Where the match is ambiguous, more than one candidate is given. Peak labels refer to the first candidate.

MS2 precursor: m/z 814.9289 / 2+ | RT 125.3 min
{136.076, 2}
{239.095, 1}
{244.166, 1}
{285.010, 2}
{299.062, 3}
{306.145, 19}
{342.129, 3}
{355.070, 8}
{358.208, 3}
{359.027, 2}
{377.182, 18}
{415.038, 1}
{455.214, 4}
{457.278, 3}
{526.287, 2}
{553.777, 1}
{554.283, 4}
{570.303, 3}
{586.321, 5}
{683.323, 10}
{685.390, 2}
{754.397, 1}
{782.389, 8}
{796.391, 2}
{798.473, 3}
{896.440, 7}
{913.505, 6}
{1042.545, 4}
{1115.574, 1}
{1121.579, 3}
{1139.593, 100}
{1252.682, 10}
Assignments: 244.166 is y2 +PK, 358.208 is y3 +N, 457.278 is y4 +V, 586.321 is y5 +E, 685.390 is y6 +V, 798.473 is y7 +L, 913.505 is y8 +D, 1042.545 is y9 +E, 1139.593 is y10 +P, 570.303 is y10++, 1252.682 is y11 +L, 306.145 is b2 +(carb)-VY, 377.182 is b3 +A, 1121.579 is y10-H2O, 342.129 is internal PED, 455.214 is internal LPED, 554.283 is internal PEDLV, 683.323 is internal PEDLVE, 136.076 is Y immonium
Candidate: (carb)-VYALPEDLVEVNPK
Match confidence: 85%
Formula: C74H117N17O24
Theoretical neutral mass: 1627.8457 Da
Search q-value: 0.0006
Species: Homo sapiens
Order taken from the database: V1-Y2, P13-K14

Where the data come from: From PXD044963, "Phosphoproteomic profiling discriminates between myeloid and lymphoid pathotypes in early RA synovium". organism=Homo sapiens. Experimental condition: material: synovial tissue biopsy; clinical group: rheumatoid arthritis, lymphoid pathotype; treatment: none (treatment-naive); extract: total proteome. Protein cleavage by trypsin. MS instrument: Q Exactive.